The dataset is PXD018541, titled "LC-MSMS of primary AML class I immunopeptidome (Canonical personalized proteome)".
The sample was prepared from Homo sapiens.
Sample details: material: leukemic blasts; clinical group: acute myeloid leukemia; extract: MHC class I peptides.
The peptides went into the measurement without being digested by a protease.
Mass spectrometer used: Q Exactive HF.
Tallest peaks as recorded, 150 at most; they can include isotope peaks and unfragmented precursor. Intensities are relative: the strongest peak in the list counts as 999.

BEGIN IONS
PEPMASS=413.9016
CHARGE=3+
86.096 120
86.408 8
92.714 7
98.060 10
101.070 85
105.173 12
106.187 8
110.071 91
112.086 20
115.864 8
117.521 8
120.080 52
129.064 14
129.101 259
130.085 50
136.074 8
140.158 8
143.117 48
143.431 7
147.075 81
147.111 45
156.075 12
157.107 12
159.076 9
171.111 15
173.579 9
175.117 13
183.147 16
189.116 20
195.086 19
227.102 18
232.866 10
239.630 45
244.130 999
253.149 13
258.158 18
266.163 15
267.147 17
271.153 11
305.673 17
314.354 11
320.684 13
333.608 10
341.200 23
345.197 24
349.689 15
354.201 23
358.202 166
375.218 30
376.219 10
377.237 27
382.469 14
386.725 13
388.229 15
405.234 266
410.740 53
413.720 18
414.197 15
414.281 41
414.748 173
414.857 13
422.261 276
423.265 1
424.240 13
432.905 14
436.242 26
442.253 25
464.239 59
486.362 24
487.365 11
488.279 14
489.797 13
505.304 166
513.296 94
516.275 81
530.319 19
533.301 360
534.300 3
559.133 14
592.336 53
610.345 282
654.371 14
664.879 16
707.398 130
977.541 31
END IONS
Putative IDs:
* RTFQPPATGHK (99%)
Precursor mass error: +24.9 ppm | Intensity explained: 41% | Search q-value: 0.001 | Protein match: Gasdermin-D (GSDMD, P57764) | Protein's organism: Homo sapiens | Precursor neutral mass: 1238.683 Da | Order not shown by the fragments: R1-T2, G9-H10
Annotated peaks:
mz,ion
147.111,y1
341.200,y3
442.253,y4
513.296,y5
610.345,y6
305.673,y6++
707.398,y7
354.201,y7++
258.158,b2
405.234,b3
533.301,b4
267.147,b4++
130.085,y1-NH3
266.163,y2-H2O
424.240,y4-H2O
592.336,y6-H2O
345.197,y7-H2O++
516.275,b4-NH3
377.237,a3
505.304,a4
464.239,internal-PATGH
101.070,imm(Q)
110.071,imm(H)
112.086,imm(R-NH3)
120.080,imm(F)
534.300,b4 isotope